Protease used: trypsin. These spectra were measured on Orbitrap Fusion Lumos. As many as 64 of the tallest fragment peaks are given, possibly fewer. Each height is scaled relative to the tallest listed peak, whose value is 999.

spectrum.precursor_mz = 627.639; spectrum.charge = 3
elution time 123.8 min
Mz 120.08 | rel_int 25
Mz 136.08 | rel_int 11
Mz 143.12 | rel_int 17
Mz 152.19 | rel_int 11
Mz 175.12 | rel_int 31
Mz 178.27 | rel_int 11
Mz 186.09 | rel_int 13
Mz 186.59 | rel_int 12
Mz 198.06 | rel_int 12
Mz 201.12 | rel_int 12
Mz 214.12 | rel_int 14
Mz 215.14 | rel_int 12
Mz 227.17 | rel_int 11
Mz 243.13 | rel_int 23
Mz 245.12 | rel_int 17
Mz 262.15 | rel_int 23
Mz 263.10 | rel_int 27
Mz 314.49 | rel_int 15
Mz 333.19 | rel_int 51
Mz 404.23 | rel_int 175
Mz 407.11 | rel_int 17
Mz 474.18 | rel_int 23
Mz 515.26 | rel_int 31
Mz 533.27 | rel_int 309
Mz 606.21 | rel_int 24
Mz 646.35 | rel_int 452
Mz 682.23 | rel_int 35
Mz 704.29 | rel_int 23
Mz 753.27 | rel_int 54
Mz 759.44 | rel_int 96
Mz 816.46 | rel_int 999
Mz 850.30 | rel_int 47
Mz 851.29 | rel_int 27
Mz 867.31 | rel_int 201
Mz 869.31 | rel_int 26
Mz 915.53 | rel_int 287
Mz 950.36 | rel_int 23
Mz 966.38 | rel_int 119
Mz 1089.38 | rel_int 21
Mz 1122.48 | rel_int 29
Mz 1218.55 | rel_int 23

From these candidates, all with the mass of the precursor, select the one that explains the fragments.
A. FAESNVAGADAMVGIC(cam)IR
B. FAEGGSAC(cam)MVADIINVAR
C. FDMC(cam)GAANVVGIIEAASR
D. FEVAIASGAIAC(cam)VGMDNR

FDMC(cam)GAANVVGIIEAASR, choice C.

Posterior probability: 99%
Peak annotations: 816.46 y8 | 646.35 y6 | 533.27 y5 | 915.53 y9 | 867.31 b8 | 404.23 y4 | 966.38 b9 | 759.44 y7 | 753.27 b7 | 333.19 y3 | 682.23 b6 | 515.26 y5-H2O | 175.12 y1 | 1122.48 b11 | 263.10 b2 | 120.08 imm F | 243.13 internal IE | 262.15 y2 | 245.12 y2-NH3 | 214.12 internal NV | 186.09 internal AN | 215.14 internal IE-CO